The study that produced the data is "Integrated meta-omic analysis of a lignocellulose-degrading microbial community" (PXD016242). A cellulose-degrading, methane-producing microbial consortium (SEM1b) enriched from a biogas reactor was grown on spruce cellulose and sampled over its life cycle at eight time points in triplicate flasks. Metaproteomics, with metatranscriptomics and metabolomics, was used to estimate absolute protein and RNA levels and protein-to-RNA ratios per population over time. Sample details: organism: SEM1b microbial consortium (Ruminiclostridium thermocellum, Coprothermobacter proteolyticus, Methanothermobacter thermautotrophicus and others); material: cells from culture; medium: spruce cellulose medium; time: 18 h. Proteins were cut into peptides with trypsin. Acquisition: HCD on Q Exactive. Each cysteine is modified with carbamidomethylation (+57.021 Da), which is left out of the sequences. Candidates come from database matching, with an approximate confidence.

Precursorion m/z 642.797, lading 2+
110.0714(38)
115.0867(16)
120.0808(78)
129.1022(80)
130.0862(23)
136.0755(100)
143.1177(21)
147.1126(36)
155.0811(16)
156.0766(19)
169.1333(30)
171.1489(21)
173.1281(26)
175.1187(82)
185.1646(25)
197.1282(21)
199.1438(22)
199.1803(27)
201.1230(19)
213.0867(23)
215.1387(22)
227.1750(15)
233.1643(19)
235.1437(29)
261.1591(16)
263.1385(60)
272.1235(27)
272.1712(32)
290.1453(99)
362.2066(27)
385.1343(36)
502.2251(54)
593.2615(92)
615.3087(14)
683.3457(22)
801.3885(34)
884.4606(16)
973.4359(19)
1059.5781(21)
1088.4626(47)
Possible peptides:
1) VPN[+0.9840]GDWIPDDR (99%)
Monoisotopic mass: 1283.5782 Da | Share of listed intensity explained: 37% | Bond coverage: 8 of 10 | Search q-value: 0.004 | Protein: phosphoserine transaminase (Cthe_0295, A3DC54) | Position in protein: 149-159 | Species: Acetivibrio thermocellus | Precursor neutral mass: 1283.579 Da | Order not shown by the fragments: G4-D5, P8-D9
Explained peaks:
290.1453 y(2)
593.2615 y(10)^2
175.1187 y(1)
502.2251 y(4)
1088.4626 y(9)
385.1343 internal PN[+0.9840]GD
801.3885 y(6)
169.1333 a(2)
197.1282 b(2)
973.4359 y(8)
615.3087 y(5)